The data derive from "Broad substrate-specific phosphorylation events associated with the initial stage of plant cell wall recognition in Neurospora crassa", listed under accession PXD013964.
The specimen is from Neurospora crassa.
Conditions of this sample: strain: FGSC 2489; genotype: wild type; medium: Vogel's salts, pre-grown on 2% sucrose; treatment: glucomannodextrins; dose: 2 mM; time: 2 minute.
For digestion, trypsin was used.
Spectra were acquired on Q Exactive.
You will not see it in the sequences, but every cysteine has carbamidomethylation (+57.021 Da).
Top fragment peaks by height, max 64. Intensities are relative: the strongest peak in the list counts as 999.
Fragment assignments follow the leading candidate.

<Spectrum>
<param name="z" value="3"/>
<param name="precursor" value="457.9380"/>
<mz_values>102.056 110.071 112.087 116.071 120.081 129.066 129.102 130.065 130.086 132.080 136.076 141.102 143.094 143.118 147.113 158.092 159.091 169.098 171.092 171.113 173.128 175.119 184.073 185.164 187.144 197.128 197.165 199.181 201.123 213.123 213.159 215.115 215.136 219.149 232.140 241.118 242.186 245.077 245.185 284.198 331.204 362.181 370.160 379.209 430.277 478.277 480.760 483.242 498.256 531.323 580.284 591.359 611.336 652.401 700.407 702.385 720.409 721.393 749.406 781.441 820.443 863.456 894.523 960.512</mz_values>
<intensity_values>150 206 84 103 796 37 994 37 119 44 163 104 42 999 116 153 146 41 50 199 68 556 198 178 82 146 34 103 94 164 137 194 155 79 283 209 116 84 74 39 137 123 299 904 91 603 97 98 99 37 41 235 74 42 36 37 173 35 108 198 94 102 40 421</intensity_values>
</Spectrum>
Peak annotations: 175.119 -> y1, 232.140 -> y2, 379.209 -> y3, 478.277 -> y4, 591.359 -> y5, 720.409 -> y6, 863.456 -> y7, 960.512 -> y8, 480.760 -> y8²⁺, 171.113 -> b2, 284.198 -> b3, 652.401 -> b6, 781.441 -> b7, 894.523 -> b8, 158.092 -> y1-NH3, 215.115 -> y2-NH3, 362.181 -> y3-NH3, 702.385 -> y6-H2O, 143.118 -> a2, 185.164 -> internal LV-CO, 213.123 -> internal PE[Methyl]-CO, 213.159 -> internal LV, 241.118 -> internal PE[Methyl], 242.186 -> internal LK, 370.160 -> internal PE[Methyl]E, 483.242 -> internal PE[Methyl]EL, 498.256 -> internal KPE[Methyl]E, 102.056 -> immonium E, 112.087 -> immonium R-NH3, 120.081 -> immonium F
Leading candidate: GLLKPE[Methyl]ELVFGR
Estimated confidence: probable
Calculated monoisotopic mass: 1370.7922 Da
Intensity explained: 66%
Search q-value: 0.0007
From protein: Branched-chain-amino-acid aminotransferase (ilv-6, Q7S699)
Position in protein: 54-65
Observed mass: 1370.792 Da
Residues the ladder does not order: G1-L2